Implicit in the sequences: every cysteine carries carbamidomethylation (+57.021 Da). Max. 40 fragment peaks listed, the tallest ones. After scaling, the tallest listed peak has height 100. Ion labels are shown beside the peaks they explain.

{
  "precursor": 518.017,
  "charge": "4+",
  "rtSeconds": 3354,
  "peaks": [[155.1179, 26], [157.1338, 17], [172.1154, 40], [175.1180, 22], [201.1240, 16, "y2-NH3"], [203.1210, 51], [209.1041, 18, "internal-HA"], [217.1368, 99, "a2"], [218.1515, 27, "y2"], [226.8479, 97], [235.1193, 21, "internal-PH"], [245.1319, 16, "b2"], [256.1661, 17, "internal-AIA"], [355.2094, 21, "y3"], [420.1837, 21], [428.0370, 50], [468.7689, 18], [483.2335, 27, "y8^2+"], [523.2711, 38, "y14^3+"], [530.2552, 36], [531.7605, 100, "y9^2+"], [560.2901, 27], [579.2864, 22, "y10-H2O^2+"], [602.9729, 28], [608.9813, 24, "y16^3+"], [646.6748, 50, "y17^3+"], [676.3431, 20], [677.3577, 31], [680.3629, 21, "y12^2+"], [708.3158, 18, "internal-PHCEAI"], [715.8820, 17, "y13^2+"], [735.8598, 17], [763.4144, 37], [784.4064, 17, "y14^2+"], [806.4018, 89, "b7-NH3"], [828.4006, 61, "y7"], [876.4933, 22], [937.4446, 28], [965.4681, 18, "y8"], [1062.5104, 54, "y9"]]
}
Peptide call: MLEQHAIAIPHCEAIHAK (confidence 99%)
Calculated mass: 2068.0346 Da | Share of listed intensity explained: 57% | Bonds covered: 10 of 17 | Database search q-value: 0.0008 | Measured neutral mass: 2068.039 Da | Termini: one end was not made by the enzyme | Order not shown by the fragments: E3-Q4, I7-I9, C12-I15, A17-K18

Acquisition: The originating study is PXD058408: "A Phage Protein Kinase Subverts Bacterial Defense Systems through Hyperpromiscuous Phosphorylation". Sample: Escherichia coli. Proteins were digested with trypsin. Fragment ions were generated by HCD.